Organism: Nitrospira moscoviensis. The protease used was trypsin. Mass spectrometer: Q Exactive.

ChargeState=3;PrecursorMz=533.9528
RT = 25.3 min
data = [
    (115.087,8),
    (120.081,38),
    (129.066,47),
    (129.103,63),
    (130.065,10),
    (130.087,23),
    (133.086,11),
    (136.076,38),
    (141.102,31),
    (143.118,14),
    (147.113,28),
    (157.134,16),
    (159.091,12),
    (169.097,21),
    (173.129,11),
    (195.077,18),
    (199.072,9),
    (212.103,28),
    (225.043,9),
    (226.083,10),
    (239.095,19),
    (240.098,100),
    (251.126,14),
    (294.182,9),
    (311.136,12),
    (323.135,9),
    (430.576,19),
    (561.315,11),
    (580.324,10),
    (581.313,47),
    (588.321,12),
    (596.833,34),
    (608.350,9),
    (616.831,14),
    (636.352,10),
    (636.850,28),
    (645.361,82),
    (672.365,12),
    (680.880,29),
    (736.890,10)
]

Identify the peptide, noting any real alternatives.
(pyro)-QQAPASRWLREFK
Posterior probability: 0.99

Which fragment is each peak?
ion	m/z
imm. F	120.08
y1-H2O	129.10
y1-NH3	130.09
internal AP-CO	141.10
y1	147.11
imm. W	159.09
internal AP	169.10
a2	212.10
b2	240.10
y2	294.18
b3	311.14
y10 3+	430.58
y8 2+	561.32
y9-NH3 2+	588.32
y9 2+	596.83
y10-H2O 2+	636.35
y10-NH3 2+	636.85
y10 2+	645.36
y11-NH3 2+	672.37
y11 2+	680.88